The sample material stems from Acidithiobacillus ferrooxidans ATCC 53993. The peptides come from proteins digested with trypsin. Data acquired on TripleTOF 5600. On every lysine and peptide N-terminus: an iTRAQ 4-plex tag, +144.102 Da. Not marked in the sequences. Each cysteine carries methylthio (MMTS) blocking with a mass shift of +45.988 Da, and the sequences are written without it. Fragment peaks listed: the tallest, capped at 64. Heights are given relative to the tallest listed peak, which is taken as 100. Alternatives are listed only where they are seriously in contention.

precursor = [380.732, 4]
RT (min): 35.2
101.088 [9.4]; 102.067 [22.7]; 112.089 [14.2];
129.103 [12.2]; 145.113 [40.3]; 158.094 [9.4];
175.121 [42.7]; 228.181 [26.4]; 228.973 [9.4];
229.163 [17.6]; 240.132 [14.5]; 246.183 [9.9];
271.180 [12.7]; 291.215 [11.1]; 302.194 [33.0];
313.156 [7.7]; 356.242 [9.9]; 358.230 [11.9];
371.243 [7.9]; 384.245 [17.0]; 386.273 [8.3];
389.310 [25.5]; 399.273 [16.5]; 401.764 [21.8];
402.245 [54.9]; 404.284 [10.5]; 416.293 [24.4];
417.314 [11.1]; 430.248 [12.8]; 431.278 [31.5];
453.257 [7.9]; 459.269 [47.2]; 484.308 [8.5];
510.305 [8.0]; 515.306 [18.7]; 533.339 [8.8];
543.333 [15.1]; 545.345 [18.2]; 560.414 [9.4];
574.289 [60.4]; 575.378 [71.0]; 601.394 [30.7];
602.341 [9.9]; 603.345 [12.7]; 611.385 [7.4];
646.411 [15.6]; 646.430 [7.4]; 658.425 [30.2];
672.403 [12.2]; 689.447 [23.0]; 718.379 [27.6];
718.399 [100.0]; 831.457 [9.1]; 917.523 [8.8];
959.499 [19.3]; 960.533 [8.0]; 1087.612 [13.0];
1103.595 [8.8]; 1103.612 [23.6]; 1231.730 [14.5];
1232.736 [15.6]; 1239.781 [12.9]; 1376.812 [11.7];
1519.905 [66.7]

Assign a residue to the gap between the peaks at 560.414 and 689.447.
Gap: 129.033 | Match: glutamate (E) | Residue mass: 129.043

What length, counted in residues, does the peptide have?
The peptide has 9 residues.

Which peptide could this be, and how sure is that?
KGEDIEKLR [confident, 99%]

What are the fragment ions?
175.12: y(1)+; 560.41: y(3)+; 689.45: y(4)+; 401.76: y(5)++; 1103.61: y(8)+; 417.31: b(1)+; 302.19: b(3)++; 718.40: b(4)+; 960.53: b(6)+; 1232.74: b(7)+; 158.09: y(1)-NH3+; 271.18: y(2)-NH3+; 672.40: y(4)-NH3+; 389.31: a(1)+; 575.38: a(3)+; 112.09: immonium R-NH3; 145.11: whole tag

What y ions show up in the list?
y1, y3, y4, y5 and y8.

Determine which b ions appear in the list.
b1, b3, b4, b6 and b7.